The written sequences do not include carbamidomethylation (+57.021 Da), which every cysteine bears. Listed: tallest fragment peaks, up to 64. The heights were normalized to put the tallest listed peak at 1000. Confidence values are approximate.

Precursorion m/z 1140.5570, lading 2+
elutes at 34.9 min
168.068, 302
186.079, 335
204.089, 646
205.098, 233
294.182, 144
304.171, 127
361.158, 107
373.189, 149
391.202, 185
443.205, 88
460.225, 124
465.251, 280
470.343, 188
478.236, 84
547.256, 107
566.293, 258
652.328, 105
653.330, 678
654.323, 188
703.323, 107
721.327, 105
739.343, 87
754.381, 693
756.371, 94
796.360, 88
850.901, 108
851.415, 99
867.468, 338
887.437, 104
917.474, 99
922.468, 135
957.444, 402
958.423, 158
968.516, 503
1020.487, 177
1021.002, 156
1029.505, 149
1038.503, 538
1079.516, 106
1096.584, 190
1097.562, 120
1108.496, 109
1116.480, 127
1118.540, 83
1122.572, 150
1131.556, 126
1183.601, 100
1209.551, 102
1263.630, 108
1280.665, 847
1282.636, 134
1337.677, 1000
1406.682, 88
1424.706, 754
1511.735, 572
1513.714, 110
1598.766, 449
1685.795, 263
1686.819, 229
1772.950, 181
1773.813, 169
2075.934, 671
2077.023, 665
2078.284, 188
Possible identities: {"FGVSSSSSGPSQTLTSTGNFKFG": "90%"}
PTMs: none | Formula: C99H150N26O36 | Intensity explained: 18% | Species: Homo sapiens | Cleavage: one end was not made by the enzyme | Stretches of unproven order: F1-G2, P10-Q12, L14-K21, F22-G23
Matched peaks: b2 = 205.098, b3 = 304.171, b4-H2O = 373.189, b4 = 391.202, b5-H2O = 460.225, b5 = 478.236, b6-H2O = 547.256, y6-NH3 = 652.328, b8-H2O = 721.327, b8 = 739.343, b9 = 796.360, b21-H2O++ = 1020.487, b21-NH3++ = 1021.002, b21++ = 1029.505, y21++ = 1038.503, b12 = 1108.496, p-H2O++ = 1131.556, b13 = 1209.551, y12-H2O = 1282.636, b15-NH3 = 1406.682

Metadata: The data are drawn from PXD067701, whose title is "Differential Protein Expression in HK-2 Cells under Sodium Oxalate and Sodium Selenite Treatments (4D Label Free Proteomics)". Sample species: Homo sapiens. The sample: strain: HK-2; material: cells. Digestion was done with trypsin. Run on Q Exactive, fragmented with HCD.